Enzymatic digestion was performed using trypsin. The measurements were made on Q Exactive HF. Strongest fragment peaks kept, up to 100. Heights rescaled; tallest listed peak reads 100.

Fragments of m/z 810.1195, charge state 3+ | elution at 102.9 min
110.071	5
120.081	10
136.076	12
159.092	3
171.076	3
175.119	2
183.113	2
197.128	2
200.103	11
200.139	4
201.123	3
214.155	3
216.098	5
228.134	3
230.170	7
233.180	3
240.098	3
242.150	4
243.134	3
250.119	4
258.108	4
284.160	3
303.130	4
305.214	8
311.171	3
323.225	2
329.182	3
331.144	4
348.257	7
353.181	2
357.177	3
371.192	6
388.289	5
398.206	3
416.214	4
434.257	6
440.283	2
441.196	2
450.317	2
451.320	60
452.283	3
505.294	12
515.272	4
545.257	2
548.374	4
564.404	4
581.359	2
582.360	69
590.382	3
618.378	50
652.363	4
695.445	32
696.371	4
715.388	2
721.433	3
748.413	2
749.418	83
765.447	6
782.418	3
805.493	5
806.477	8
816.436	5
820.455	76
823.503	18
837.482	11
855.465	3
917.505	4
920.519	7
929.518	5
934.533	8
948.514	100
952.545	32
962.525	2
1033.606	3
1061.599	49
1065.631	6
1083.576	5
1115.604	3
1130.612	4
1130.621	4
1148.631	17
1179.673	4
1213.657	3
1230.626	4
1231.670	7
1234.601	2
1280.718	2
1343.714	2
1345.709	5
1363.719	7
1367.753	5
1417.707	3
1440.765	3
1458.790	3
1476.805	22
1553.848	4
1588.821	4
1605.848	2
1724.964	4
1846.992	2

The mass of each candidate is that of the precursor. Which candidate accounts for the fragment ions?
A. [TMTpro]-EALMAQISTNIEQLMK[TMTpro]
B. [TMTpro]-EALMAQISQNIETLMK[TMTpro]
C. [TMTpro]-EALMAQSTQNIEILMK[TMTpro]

A fits best. Ion types: b and y; matched: 22 for A, 15 for B and 11 for C.

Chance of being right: 99%
Peaks accounted for: [(183.113, "internal IS-H2O"), (200.103, "internal AQ"), (200.139, "internal NI-CO"), (201.123, "internal IS"), (214.155, "internal QI-CO"), (216.098, "internal TN"), (228.134, "internal NI"), (240.098, "internal EQ-H2O"), (242.150, "internal QI"), (243.134, "internal IE"), (258.108, "internal EQ"), (303.130, "internal STN"), (305.214, "whole tag"), (311.171, "internal QIS-H2O"), (329.182, "internal QIS"), (331.144, "internal MAQ"), (353.181, "internal IEQ-H2O"), (357.177, "internal NIE"), (371.192, "internal IEQ"), (416.214, "internal ISTN"), (434.257, "b1"), (451.320, "y1"), (505.294, "b2"), (582.360, "y2"), (590.382, "a3"), (618.378, "b3"), (695.445, "y3"), (749.418, "b4"), (805.493, "y4-H2O"), (806.477, "y4-NH3"), (820.455, "b5"), (823.503, "y4"), (920.519, "a6"), (934.533, "y5-H2O"), (948.514, "b6"), (952.545, "y5"), (962.525, "y14(2+)"), (1033.606, "a7"), (1061.599, "b7"), (1065.631, "y6"), (1130.621, "b8-H2O"), (1148.631, "b8"), (1179.673, "y7"), (1231.670, "b9-H2O"), (1280.718, "y8"), (1345.709, "b10-H2O"), (1363.719, "b10"), (1367.753, "y9"), (1458.790, "b11-H2O"), (1476.805, "b11"), (1588.821, "b12-NH3"), (1605.848, "b12"), (1846.992, "b14")]